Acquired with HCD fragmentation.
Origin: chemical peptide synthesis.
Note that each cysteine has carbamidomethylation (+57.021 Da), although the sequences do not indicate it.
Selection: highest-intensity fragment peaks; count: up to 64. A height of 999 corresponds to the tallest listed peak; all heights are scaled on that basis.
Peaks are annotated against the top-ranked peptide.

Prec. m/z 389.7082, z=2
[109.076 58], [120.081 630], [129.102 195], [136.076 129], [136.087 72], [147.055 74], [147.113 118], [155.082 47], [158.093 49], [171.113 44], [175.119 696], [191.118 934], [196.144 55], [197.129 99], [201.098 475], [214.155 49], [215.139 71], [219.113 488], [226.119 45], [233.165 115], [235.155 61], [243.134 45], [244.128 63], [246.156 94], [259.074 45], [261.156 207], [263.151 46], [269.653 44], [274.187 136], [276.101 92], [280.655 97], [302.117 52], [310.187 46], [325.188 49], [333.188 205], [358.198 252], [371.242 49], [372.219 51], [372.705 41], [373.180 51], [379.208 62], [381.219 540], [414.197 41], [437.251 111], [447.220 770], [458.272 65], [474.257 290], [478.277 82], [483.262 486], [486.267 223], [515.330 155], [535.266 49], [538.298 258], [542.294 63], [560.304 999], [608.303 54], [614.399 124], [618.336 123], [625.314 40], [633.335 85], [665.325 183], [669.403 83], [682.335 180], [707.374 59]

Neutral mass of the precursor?
777.402 Da, obtained as 2 × (m/z − 1.00728).

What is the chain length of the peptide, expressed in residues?
A total of 7 residues.

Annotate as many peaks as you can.
- 147.113: y1
- 261.156: y2
- 447.220: y4
- 560.304: y5
- 280.655: y5(2+)
- 707.374: y6
- 219.113: b2
- 129.102: y1-H2O
- 244.128: y2-NH3
- 542.294: y5-H2O
- 191.118: a2
- 171.113: internal-IG
- 414.197: internal-IGEN
- 120.081: immonium F

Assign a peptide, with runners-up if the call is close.
AFIGENK
Probability: 0.95
Also possible: none in contention